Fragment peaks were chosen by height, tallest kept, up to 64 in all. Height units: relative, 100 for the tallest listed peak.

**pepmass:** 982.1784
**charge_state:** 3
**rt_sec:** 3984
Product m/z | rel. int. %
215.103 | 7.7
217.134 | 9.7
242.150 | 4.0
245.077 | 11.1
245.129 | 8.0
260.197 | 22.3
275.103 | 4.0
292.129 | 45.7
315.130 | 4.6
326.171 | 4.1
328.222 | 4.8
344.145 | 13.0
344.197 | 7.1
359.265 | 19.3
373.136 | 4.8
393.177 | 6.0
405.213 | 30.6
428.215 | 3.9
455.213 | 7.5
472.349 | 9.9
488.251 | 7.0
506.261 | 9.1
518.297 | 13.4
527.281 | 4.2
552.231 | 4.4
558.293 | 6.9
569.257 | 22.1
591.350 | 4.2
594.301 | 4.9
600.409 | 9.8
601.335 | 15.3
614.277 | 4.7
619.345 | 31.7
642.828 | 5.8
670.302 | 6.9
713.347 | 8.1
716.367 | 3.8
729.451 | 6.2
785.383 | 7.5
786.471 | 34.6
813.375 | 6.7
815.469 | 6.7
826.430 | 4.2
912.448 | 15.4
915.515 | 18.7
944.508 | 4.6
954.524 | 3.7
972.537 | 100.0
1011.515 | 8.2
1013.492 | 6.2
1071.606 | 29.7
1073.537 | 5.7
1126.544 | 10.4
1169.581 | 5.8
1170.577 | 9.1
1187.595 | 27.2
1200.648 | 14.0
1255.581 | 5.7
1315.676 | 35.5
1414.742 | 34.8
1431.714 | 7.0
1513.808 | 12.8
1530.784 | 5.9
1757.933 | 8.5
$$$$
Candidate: YQLLTPVEENPFVVDEVGEGEQIVLK [very high]
Modifications: none; Calculated mass: 2943.5117 Da; Precursor mass error: +0.6 ppm; Organism: Synechocystis sp.; Measured neutral mass: 2943.513 Da; Order taken from the database: Y1-Q2, P6-V7, E9-N10, P11-F12, L25-K26
Peaks accounted for:
m/z 972.54: y9
m/z 292.13: b2
m/z 1315.68: y12
m/z 1414.74: y13
m/z 786.47: y7
m/z 619.35: b5
m/z 405.21: b3
m/z 1071.61: y10
m/z 1187.60: b10
m/z 260.20: y2
m/z 569.26: int PVEEN
m/z 359.27: y3
m/z 915.52: y8
m/z 601.34: b5-18
m/z 1200.65: y11
m/z 518.30: b4
m/z 344.15: int VDE
m/z 1513.81: y14
m/z 245.08: int DE
m/z 472.35: y4
m/z 600.41: y5
m/z 217.13: int PF-28
m/z 1170.58: b10-17
m/z 1757.93: y16
m/z 245.13: int PF
m/z 215.10: int VD
m/z 455.21: int PVEE
m/z 344.20: int PFV
m/z 1431.71: b12
m/z 558.29: int PFVVD
m/z 815.47: b7
m/z 729.45: y6
m/z 1530.78: b13
m/z 1169.58: b10-18
m/z 328.22: int LLT
m/z 373.14: int EEN
m/z 315.13: int GEQ
m/z 944.51: b8
m/z 591.35: a5
m/z 326.17: int PVE
m/z 275.10: b2-17
m/z 242.15: int QL
m/z 428.22: int GEQI
m/z 954.52: y9-18

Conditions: organism=Synechocystis sp. PCC 6803 substr. GT-I. The sample: strain: PCC 6803 substrain GT-I; material: cells; medium: BG-11; setting: turbidostat photobioreactor, artificial day-night light regime, 7% CO2. Proteolysis: trypsin. Acquired on Q Exactive HF with HCD.